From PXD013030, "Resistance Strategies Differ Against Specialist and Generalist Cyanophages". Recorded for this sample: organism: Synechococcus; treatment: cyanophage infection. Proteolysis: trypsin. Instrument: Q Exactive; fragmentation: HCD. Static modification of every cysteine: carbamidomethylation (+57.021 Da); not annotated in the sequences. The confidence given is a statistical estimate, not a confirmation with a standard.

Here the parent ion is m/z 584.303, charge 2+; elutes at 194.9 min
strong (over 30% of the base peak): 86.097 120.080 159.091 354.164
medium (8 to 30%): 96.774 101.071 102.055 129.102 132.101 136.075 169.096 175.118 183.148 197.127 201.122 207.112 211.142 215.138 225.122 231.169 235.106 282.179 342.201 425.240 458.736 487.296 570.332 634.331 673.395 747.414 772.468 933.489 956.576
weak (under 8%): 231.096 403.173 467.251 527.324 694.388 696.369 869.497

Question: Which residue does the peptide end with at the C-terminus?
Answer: That is arginine (R).

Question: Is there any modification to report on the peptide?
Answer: The answer is yes: oxidation on M5.

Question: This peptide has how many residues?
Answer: 9 residues.

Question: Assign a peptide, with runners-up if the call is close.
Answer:
1. FSWLM(ox)QLAR: very strong

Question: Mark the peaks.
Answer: y1 175.12 | y4 487.30 | y5 634.33 | y6 747.41 | y7 933.49 | y7++ 467.25 | b2 235.11 | y5-CH4SO 570.33 | y7-CH4SO 869.50 | y7-NH3++ 458.74 | b3-H2O 403.17 | a2 207.11 | imm. L/I 86.10 | imm. Q 101.07 | imm. F 120.08 | imm. W 159.09

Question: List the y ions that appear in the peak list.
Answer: y1, y4, y5, y6 and y7.

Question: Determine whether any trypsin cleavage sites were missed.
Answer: The peptide contains none.

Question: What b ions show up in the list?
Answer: b2.